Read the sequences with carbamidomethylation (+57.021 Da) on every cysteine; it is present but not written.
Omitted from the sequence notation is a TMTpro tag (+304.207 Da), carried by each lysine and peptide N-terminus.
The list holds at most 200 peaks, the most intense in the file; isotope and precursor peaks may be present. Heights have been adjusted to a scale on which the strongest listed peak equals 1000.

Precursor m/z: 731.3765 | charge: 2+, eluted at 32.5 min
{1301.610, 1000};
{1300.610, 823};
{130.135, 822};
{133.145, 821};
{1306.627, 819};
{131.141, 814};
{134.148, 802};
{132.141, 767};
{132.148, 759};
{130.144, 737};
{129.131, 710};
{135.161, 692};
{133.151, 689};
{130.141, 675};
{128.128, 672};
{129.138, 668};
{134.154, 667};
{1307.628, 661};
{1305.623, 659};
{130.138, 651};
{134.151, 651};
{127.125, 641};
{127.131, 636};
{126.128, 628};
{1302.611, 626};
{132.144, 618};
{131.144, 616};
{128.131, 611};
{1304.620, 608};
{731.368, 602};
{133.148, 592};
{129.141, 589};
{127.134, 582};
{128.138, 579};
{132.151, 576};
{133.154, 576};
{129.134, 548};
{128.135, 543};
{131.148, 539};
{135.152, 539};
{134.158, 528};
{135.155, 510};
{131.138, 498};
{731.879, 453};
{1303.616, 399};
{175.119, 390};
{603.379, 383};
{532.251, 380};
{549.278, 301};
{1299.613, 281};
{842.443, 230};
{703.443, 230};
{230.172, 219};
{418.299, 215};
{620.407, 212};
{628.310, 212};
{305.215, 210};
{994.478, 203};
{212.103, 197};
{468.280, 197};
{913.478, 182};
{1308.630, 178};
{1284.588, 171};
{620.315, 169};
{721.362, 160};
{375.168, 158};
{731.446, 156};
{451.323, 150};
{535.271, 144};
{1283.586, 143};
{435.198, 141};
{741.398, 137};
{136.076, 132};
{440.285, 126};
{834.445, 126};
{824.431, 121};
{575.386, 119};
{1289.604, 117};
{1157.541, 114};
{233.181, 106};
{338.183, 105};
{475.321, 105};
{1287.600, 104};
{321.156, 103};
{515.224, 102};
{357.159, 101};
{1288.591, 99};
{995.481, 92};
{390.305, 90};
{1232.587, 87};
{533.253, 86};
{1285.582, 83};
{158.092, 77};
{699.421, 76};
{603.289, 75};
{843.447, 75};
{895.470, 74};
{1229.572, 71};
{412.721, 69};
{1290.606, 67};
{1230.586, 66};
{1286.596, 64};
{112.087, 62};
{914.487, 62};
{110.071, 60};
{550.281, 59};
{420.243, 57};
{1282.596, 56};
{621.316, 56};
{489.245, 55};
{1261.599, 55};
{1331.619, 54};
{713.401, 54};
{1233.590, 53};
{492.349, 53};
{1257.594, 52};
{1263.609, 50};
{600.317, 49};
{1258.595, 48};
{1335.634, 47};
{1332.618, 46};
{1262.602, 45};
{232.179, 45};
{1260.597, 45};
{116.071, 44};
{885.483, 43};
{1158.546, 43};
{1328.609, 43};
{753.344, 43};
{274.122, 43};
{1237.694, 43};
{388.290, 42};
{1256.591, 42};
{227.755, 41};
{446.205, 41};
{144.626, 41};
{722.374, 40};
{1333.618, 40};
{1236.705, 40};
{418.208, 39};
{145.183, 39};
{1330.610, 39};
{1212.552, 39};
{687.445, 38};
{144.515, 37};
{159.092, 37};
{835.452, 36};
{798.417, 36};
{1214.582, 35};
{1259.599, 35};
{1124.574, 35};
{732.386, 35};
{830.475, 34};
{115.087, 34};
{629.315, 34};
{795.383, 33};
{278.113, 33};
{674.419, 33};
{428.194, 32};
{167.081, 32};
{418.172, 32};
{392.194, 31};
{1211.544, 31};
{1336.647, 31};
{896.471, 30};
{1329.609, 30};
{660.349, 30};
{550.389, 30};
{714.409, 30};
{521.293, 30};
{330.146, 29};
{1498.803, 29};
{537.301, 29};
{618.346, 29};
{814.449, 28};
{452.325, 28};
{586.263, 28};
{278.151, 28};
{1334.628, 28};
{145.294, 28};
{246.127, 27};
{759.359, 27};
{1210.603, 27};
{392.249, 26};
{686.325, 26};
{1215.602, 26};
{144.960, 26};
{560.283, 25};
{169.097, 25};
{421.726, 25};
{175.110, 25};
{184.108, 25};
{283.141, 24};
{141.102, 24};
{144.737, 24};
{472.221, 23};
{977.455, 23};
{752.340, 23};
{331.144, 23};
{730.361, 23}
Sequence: YCLTAPNYR
Reliability: very strong, 99%
Mods: only the fixed ones; Calculated monoisotopic mass: 1460.7407 Da; Mass error: -1.5 ppm; Intensity explained: 67%; Precursor neutral mass: 1460.738 Da
Labelled peaks:
130.135  reporter ion
133.145  reporter ion
131.141  reporter ion
134.148  reporter ion
132.141  reporter ion
132.148  reporter ion
130.144  reporter ion
129.131  reporter ion
135.161  reporter ion
133.151  reporter ion
130.141  reporter ion
128.128  reporter ion
129.138  reporter ion
134.154  reporter ion
130.138  reporter ion
134.151  reporter ion
127.125  reporter ion
127.131  reporter ion
126.128  reporter ion
132.144  reporter ion
131.144  reporter ion
128.131  reporter ion
133.148  reporter ion
129.141  reporter ion
127.134  reporter ion
128.138  reporter ion
132.151  reporter ion
133.154  reporter ion
129.134  reporter ion
128.135  reporter ion
131.148  reporter ion
135.152  reporter ion
134.158  reporter ion
135.155  reporter ion
131.138  reporter ion
175.119  y(1)
532.251  y(4)-NH3
549.278  y(4)
842.443  b(4)
628.310  b(2)
305.215  tag ion
994.478  y(8)
468.280  b(1)
913.478  b(5)
620.315  y(5)
721.362  y(6)
375.168  internal-CLT
435.198  y(3)-NH3
741.398  b(3)
136.076  immonium Y
440.285  a(1)
834.445  y(7)
824.431  b(4)-H2O
338.183  y(2)
321.156  y(2)-NH3
357.159  internal-CLT-H2O
995.481  y(8) iso1
533.253  y(4)-NH3 iso1
158.092  y(1)-NH3
603.289  y(5)-NH3
843.447  b(4) iso1
895.470  b(5)-H2O
112.087  immonium R-NH3
914.487  b(5) iso1
550.281  y(4) iso1
621.316  y(5) iso1
713.401  a(3)
600.317  a(2)
885.483  a(5)
446.205  internal-CLTA
722.374  p-H2O²⁺
835.452  y(7) iso1
1124.574  b(7)
629.315  b(2) iso1
896.471  b(5)-H2O iso1
714.409  a(3) iso1
814.449  a(4)
283.141  internal-APN
977.455  y(8)-NH3

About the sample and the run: The sample was taken from Homo sapiens. Recorded for this sample: material: cells. Protein digestion was performed with trypsin. Fragment ions were generated by HCD.